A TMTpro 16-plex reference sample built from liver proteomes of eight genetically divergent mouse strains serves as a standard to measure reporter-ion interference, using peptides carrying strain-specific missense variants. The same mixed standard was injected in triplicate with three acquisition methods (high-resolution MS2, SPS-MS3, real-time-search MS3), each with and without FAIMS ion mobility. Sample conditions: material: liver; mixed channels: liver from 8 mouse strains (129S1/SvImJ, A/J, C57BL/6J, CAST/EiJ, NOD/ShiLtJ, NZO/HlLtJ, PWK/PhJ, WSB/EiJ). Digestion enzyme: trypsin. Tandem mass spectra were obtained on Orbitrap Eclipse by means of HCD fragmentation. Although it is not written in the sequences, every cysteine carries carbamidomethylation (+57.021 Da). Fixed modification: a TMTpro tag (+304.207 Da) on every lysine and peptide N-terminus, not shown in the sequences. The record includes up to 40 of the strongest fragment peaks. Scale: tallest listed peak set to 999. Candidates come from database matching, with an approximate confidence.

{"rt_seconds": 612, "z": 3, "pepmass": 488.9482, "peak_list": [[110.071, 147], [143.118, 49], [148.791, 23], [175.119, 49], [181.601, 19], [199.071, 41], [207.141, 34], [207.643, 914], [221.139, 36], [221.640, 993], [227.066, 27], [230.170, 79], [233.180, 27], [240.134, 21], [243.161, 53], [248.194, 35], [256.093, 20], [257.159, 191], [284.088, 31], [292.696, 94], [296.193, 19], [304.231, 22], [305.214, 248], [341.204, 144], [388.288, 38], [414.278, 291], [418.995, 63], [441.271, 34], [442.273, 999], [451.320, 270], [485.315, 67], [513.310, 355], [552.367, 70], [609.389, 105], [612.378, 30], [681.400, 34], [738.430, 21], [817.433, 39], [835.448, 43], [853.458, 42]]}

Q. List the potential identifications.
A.
1. HAVS(+27.99)EGTK, 0.90

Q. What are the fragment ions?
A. imm H 110.071, b1^2 221.640, b2^2 257.159, y3-H2O^2 296.193, intact tag 305.214, a1 414.278, b1 442.273, y1 451.320, a2 485.315, b2 513.310, y2 552.367, y3 609.389, b3 612.378, y4 738.430, y5-H2O 835.448, y5 853.458

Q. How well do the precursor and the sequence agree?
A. With a calculated m/z of 488.9483, the error comes to -0.1 ppm.

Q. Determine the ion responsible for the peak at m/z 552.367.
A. m/z 552.367 represents y2, namely the last 2 residues (TK), charge 1+.

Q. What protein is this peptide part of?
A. H2B.U histone 2 (H2bu2, Q9D2U9), residues 110 to 117 (shared; other genes: 14).